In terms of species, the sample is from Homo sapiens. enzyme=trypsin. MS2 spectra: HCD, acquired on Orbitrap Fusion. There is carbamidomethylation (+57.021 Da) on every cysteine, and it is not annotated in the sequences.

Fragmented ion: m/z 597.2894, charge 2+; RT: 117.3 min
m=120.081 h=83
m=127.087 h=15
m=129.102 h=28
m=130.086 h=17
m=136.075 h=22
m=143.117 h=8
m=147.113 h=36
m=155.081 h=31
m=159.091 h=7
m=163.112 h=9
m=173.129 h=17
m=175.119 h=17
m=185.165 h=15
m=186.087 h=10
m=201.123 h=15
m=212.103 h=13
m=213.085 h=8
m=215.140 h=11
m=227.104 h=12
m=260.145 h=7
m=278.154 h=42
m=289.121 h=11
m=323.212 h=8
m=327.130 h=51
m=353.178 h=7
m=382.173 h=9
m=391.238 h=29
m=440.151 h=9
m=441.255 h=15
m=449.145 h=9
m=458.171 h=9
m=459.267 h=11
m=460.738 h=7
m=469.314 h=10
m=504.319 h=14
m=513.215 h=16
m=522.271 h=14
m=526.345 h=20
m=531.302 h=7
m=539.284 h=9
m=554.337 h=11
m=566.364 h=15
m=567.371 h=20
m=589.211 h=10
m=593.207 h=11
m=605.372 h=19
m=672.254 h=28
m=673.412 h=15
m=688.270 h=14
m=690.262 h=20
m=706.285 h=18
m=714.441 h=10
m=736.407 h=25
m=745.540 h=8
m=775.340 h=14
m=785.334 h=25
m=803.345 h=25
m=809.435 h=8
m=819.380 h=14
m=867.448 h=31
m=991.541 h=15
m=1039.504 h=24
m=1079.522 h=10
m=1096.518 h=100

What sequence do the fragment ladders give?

For the precursor at m/z 597.2894 in charge state 2+, the neutral mass is 1192.564 Da.

y series (read from the C-terminus; start 19.018, water plus a proton):
y1 147.113: +128.095 = K
y2 278.154: +131.041 = M
y3 391.238: +113.084 = L/I
y4 504.319: +113.081 = L/I
y5 605.372: +101.053 = T
y6 736.407: +131.035 = M
y7 867.448: +131.041 = M
y9 1039.504: +172.056 = a mass that would fit D + G
y10 1096.518: +57.014 = G
MH+ exceeds the last y ion by 97.05, corresponding to P

b ladder as read from the N-terminus, with a proton (1.007) as the base:
b2 155.081: +154.074 = a mass that would fit G + P
b3 212.103: +57.022 = G
b4 327.130: +115.027 = D
b5 458.171: +131.041 = M
b6 589.211: +131.040 = M
b7 690.262: +101.051 = T
b8 803.345: +113.083 = L/I
Subtracting water and the last b ion from MH+: 372.22 = an unread stretch

The peptide PGGDMMTLLMK is the match, with a theoretical mass of 1192.565 Da. These steps cannot tell L from I.

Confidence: 99%
Marked peaks:
  147.113 y1
  278.154 y2
  391.238 y3
  504.319 y4
  605.372 y5
  736.407 y6
  867.448 y7
  1039.504 y9
  1096.518 y10
  155.081 b2
  212.103 b3
  327.130 b4
  458.171 b5
  589.211 b6
  690.262 b7
  803.345 b8
  129.102 y1-H2O
  130.086 y1-NH3
  260.145 y2-H2O
  672.254 b7-H2O
  785.334 b8-H2O
  127.087 a2
  215.140 internal TL
  459.267 internal MTLL